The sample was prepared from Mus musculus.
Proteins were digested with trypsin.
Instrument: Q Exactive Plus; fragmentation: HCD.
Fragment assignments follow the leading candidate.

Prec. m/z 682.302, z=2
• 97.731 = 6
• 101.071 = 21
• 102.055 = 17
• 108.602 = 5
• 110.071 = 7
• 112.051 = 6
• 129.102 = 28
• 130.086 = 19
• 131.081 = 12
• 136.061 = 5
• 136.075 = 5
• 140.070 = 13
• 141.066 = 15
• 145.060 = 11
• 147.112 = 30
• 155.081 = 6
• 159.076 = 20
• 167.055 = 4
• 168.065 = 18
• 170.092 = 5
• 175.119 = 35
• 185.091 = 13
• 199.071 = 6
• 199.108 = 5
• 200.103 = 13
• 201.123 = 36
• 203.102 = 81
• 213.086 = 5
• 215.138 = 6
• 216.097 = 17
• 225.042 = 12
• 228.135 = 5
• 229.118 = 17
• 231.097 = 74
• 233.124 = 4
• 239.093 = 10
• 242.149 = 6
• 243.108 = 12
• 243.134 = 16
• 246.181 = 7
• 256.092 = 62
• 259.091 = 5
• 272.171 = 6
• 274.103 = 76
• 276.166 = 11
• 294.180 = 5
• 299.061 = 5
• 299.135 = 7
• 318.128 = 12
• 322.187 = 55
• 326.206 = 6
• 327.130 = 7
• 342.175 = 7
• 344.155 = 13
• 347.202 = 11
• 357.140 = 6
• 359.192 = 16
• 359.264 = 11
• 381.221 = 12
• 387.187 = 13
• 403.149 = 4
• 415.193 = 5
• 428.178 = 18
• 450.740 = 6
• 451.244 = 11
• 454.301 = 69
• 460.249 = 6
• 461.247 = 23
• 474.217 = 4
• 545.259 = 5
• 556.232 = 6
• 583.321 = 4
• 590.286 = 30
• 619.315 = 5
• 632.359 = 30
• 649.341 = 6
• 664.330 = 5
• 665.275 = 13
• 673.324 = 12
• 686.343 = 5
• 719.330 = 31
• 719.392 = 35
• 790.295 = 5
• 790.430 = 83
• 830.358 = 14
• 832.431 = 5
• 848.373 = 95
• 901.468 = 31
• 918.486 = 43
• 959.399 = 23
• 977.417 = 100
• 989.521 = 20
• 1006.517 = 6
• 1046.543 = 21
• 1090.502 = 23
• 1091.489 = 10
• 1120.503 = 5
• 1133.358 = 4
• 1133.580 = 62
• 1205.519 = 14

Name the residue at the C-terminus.
R, that is, arginine.

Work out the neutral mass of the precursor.
1362.589 Da, where the mass equals 2 times (m/z − 1.00728).

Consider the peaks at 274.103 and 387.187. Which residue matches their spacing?
Delta = 113.084; match: leucine or isoleucine (L/I) (residue mass 113.084).

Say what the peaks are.
immonium E 102.055, a2 131.081, b2-H2O 141.066, b2 159.076, y1 175.119, b3-H2O 256.092, b3 274.103, y2 276.166, y3 347.202, a4 359.192, b4 387.187, y4 461.247, y5 590.286, y6 719.330, y7-H2O 830.358, y7 848.373, y8-H2O 959.399, y8 977.417, y9 1090.502, y10 1205.519

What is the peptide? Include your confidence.
- ASDLEEEENATR: near certain

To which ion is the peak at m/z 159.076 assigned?
The m/z 159.076 peak is b2, meaning the first 2 residues (AS), charge 1+.